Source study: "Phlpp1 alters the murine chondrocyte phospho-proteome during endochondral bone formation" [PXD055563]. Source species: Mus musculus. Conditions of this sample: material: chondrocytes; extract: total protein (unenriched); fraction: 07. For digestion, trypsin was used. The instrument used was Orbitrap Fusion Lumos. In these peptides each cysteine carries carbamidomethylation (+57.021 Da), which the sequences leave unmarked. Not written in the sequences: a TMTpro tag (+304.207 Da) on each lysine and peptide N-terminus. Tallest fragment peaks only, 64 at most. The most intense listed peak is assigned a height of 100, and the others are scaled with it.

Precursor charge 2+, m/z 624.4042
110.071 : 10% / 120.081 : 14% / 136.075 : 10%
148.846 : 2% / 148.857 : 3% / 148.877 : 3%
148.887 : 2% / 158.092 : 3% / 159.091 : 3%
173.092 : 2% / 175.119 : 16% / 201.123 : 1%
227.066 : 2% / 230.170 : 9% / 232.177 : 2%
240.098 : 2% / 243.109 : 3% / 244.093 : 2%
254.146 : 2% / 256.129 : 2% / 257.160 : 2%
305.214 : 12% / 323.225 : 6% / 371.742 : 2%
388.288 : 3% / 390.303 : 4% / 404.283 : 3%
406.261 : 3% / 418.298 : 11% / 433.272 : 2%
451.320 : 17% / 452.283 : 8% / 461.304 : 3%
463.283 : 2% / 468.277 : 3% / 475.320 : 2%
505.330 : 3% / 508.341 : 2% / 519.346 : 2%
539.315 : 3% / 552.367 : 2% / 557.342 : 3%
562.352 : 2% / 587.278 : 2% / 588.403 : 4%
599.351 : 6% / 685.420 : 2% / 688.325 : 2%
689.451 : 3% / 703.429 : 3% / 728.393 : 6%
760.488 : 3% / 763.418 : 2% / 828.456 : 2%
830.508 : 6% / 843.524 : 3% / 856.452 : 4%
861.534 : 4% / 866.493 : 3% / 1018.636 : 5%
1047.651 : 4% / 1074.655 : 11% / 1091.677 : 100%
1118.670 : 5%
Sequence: LGLTATLVR - 99%
Explained intensity: 20%
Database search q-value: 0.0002
From protein: General transcription and DNA repair factor IIH helicase/translocase subunit XPB (Ercc3, P49135)
Protein's organism: Mus musculus
Neutral mass: 1246.794 Da
Order not fixed by the main ion series: L7-V8
Ions assigned: 158.09 -> y1-NH3, 175.12 -> y1, 257.16 -> y2-NH3, 305.21 -> tag ion, 390.30 -> a1, 418.30 -> b1, 475.32 -> b2, 588.40 -> b3, 689.45 -> b4, 760.49 -> b5, 830.51 -> y8, 843.52 -> b6-H2O, 861.53 -> b6